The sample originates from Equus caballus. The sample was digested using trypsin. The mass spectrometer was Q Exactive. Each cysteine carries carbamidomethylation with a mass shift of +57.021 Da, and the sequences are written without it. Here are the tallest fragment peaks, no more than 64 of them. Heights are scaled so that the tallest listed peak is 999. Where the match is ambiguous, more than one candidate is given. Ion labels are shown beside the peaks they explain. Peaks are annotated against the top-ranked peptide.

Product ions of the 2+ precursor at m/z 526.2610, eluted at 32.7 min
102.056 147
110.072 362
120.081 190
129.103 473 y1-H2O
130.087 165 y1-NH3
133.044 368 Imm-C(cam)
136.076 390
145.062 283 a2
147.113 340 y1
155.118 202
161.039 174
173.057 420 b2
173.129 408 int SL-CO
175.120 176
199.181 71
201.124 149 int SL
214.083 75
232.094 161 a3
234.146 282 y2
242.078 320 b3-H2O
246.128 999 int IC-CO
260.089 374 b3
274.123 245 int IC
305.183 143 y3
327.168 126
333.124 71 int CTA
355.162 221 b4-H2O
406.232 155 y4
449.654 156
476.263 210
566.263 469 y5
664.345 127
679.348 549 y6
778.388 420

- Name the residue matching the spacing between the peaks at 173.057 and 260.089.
  gap=87.032; residue=serine (S); residue mass=87.032

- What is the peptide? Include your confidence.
  DGSLICTASK
Confidence in the match: 99%

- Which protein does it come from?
  Coronin (CORO1C, A0A3Q2IEP2), residues 185 to 194.

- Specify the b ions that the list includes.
  b2 and b3.

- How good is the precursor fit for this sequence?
  Using the theoretical m/z of 526.2581, one obtains an error of +5.6 ppm.

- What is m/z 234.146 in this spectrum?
  Peak at m/z 234.146, assigned y2: the last 2 residues (SK), charge 1+.